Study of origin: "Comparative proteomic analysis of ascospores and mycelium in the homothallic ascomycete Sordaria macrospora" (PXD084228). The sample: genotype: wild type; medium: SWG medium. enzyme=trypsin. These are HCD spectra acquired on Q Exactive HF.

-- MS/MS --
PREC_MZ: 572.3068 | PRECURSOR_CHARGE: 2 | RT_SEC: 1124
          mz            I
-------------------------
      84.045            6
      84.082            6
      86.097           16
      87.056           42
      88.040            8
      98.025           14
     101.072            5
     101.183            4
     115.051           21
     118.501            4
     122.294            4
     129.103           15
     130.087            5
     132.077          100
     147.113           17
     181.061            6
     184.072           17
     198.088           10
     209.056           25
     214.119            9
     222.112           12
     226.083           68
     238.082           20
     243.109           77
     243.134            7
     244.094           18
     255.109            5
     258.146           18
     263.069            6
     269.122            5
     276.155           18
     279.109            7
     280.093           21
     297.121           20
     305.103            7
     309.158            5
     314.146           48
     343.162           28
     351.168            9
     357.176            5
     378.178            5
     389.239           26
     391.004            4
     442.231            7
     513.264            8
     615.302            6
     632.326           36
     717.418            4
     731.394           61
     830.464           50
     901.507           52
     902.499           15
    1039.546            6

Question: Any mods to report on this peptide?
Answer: None to report.

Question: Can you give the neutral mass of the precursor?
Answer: 1142.599 Da, obtained as 2 × (m/z − 1.00728).

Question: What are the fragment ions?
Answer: b2 243.109 | b2-NH3 226.083 | y6 731.394 | y8 901.507 | y7 830.464 | b3 314.146 | a1 87.056 | y5 632.326 | internal VNE 343.162 | y3 389.239 | b3-NH3 297.121 | y2-H2O 258.146 | y2 276.155 | internal NE 244.094 | y1 147.113 | imm L/I 86.097 | y1-H2O 129.103 | internal VN 214.119 | internal EI 243.134 | internal VVNE 442.231 | imm E-H2O 84.045 | y5-NH3 615.302 | imm K-NH3 84.082 | internal NEI 357.176 | y1-NH3 130.087 | imm Q 101.072

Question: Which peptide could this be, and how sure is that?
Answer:
1) NQAVVNEIEK | 99%

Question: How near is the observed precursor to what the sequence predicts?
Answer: Error in ppm: +5.2 (calculated m/z 572.3039).